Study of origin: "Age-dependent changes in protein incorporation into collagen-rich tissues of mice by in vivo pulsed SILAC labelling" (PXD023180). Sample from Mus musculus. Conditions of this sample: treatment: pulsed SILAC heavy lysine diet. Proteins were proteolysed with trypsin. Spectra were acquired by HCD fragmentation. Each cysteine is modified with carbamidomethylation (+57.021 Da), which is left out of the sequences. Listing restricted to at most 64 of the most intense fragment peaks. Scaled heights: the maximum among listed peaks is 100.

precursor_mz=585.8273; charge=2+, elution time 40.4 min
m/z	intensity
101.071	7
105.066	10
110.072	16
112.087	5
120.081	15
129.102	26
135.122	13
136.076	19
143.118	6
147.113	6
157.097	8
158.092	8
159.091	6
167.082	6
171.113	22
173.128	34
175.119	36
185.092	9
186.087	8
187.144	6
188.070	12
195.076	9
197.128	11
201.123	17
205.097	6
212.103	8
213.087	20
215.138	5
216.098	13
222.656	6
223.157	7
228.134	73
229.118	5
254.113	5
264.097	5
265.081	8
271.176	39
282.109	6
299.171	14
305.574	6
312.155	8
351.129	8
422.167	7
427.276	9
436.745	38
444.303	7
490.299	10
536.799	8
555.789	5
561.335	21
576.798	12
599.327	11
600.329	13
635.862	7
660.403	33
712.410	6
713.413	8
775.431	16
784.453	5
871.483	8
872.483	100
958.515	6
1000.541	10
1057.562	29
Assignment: IGGAPDVATLTR
How sure: 99%
Modifications: none | Theoretical neutral mass: 1169.6404 Da | Matched intensity: 57% | Bond coverage: 9 of 11 | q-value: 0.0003 | Protein match: Basement membrane-specific heparan sulfate proteoglycan core protein (Hspg2, Q05793) | Position in protein: 3650-3661 | Taxon: Mus musculus | Observed mass: 1169.640 Da | Specificity: one end was not made by the enzyme | Order not shown by the fragments: T9-T11
Peaks accounted for: 112.087 Imm-R-17 | 143.118 a2 | 158.092 y1-17 | 171.113 b2 | 175.119 y1 | 185.092 int. PD-28 | 186.087 int. GGA | 187.144 int. TL-28 | 197.128 int. TL-18 | 213.087 int. PD | 215.138 int. TL | 228.134 b3 | 271.176 a4 | 299.171 b4 | 312.155 int. PDV | 436.745 y8^2 | 490.299 y4 | 561.335 y5 | 660.403 y6 | 775.431 y7 | 872.483 y8 | 1000.541 y10 | 1057.562 y11